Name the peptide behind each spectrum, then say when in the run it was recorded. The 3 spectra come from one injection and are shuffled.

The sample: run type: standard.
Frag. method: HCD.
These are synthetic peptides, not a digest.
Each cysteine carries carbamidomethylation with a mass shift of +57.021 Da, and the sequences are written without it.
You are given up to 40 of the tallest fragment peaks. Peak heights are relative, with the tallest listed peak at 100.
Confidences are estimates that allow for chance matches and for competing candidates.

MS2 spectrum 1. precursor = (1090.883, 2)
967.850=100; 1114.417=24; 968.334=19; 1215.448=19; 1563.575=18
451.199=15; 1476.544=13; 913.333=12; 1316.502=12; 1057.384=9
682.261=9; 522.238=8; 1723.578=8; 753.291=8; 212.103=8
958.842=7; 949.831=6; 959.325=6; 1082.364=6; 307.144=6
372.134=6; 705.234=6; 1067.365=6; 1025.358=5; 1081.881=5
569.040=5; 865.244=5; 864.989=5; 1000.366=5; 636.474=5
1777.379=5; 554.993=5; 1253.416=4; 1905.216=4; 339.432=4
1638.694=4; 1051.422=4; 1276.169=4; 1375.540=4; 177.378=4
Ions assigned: 307.144: y2; 451.199: y4; 522.238: y5; 682.261: y6; 753.291: y7; 913.333: y8; 1000.366: y9; 1057.384: y10; 1114.417: y11; 1215.448: y12; 1316.502: y13; 1476.544: y14; 1563.575: y15; 1723.578: y16; 967.850: y18++; 1025.358: y19++; 705.234: b6; 1067.365: b9; 958.842: y18-H2O++; 959.325: y18-NH3++; 1081.881: precursor-H2O++; 1082.364: precursor-NH3++; 212.103: int PN; 372.134: int PNC
Peptide: MDPNCSCTTGGSCACAGSCK
Match confidence: near certain, 99%
Recorded at 17.0 min

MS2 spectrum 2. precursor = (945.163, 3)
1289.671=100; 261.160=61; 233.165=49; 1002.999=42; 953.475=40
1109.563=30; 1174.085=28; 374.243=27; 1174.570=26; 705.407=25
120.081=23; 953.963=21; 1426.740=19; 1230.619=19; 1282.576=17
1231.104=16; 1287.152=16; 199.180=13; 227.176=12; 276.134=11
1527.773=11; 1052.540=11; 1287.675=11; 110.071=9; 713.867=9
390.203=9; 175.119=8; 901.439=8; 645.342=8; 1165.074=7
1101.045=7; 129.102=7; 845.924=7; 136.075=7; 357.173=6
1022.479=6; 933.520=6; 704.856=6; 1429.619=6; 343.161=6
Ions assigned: 175.119: y1; 705.407: y6; 933.520: y8; 1289.671: y11; 645.342: y11++; 1426.740: y12; 713.867: y12++; 1527.773: y13; 845.924: y14++; 953.475: y16++; 1002.999: y17++; 1052.540: y18++; 1109.563: y19++; 1174.085: y20++; 1230.619: y21++; 1287.152: y22++; 261.160: b2; 374.243: b3; 901.439: b15++; 704.856: y12-H2O++; 1101.045: y19-NH3++; 1165.074: y20-H2O++; 233.165: a2; 199.180: int LL-CO; 227.176: int LL; 343.161: int ENV; 110.071: imm H; 120.081: imm F; 136.075: imm Y
Peptide: FLLLENVVSQYTHPCVLDLKMGTR
Match confidence: near certain, 99%
Recorded at 55.7 min

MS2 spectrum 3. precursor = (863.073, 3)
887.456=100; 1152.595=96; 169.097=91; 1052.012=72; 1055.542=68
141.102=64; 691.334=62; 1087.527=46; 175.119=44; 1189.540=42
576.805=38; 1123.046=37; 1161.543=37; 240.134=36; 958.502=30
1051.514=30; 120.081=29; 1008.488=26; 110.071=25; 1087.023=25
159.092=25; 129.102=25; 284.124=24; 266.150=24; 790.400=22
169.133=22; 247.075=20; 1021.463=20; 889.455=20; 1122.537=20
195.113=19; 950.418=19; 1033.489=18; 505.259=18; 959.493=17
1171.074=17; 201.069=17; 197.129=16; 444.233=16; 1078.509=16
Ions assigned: 175.119: y1; 505.259: y4; 691.334: y5; 790.400: y6; 887.456: y7; 444.233: y7++; 958.502: y8; 1055.542: y9; 1152.595: y10; 576.805: y10++; 1051.514: y18++; 1087.023: y19++; 1122.537: y20++; 1171.074: y21++; 247.075: b2; 1078.509: y19-NH3++; 141.102: int PA-CO; 169.097: int PA; 169.133: int PV-CO; 195.113: int PP; 197.129: int PV; 240.134: int PAA; 266.150: int PPA; 284.124: int DPA; 159.092: imm W; 1052.012: y18++ isotope; 1087.527: y19++ isotope; 1123.046: y20++ isotope
Peptide: MDPAASSCMRSLQPPAPVWGCLR
Match confidence: near certain, 99%
Recorded at 44.8 min